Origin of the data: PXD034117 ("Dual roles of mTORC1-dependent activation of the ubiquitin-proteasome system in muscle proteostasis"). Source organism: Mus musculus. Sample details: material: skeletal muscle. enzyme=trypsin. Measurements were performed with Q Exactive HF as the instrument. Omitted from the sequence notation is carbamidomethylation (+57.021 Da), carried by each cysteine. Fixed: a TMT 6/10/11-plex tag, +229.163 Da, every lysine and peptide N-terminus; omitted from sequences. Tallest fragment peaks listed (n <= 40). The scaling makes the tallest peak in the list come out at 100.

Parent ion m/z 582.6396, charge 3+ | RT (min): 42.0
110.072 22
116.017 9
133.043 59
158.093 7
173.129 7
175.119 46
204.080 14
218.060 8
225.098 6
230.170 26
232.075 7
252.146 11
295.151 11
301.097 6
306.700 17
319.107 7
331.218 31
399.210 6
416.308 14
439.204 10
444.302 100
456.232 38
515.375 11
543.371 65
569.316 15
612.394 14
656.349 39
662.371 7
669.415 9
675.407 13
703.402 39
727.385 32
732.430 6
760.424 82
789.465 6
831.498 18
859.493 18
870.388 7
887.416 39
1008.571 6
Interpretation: TLVCGVCASLGSHR, almost certain, 99%
Modified residues: only the fixed ones
Calculated mass: 1744.8915 Da
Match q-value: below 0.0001
Source protein: Tripartite motif-containing protein 72 (Trim72, Q1XH17)
Taxon: Mus musculus
Observed mass: 1744.897 Da
Residues whose order the peaks leave open: S12-H13
Fragment annotation: 110.072 = H immonium, 133.043 = C(cam) immonium, 158.093 = y1-NH3+, 175.119 = y1+, 204.080 = internal-CA-CO, 218.060 = internal-CG, 225.098 = internal-SH, 230.170 = intact tag, 232.075 = internal-CA, 295.151 = y2-NH3+, 301.097 = internal-CAS-H2O, 319.107 = internal-CAS, 331.218 = b1+, 399.210 = y3+, 416.308 = a2+, 439.204 = y4-NH3+, 444.302 = b2+, 456.232 = y4+, 515.375 = a3+, 543.371 = b3+, 569.316 = y5+, 656.349 = y6+, 675.407 = a4+, 703.402 = b4+, 727.385 = y7+, 732.430 = a5+, 760.424 = b5+, 831.498 = a6+, 859.493 = b6+, 870.388 = y8-NH3+, 887.416 = y8+